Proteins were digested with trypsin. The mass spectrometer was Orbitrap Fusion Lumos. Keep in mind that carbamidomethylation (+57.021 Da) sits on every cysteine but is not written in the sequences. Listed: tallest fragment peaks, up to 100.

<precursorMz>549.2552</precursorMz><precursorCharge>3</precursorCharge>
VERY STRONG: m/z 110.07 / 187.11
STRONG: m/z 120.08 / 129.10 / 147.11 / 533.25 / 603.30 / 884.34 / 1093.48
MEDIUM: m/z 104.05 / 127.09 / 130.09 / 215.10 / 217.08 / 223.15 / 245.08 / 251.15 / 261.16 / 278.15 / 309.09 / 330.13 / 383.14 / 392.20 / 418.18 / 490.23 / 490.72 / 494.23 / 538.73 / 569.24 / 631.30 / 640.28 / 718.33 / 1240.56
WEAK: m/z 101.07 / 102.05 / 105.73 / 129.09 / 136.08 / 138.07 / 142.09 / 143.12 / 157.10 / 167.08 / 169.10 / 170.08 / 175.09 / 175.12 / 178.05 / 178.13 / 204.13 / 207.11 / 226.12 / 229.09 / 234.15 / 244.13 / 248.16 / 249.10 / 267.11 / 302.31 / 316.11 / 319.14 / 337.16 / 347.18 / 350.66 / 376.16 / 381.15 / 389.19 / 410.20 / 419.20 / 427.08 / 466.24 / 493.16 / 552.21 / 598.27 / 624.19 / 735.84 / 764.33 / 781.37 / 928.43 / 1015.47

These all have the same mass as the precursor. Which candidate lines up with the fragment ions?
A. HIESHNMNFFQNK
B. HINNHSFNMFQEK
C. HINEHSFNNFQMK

C, i.e. HINEHSFNNFQMK. b and y ions matched: 5 for A, 2 for B and 12 for C.

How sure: 0.99
Peak labels:
147.11 → y1
278.15 → y2
781.37 → y6
928.43 → y7
1015.47 → y8
251.15 → b2
494.23 → b4
631.30 → b5
718.33 → b6
490.23 → b8++
1093.48 → b9
1240.56 → b10
129.10 → y1-H2O
130.09 → y1-NH3
389.19 → y3-NH3
764.33 → y6-NH3
347.18 → b3-H2O
350.66 → b6-H2O++
538.73 → b9-NH3++
223.15 → a2
466.24 → a4
603.30 → a5
376.16 → int. FNN
381.15 → int. NEH
101.07 → Q immonium
102.05 → E immonium
104.05 → M immonium
110.07 → H immonium
120.08 → F immonium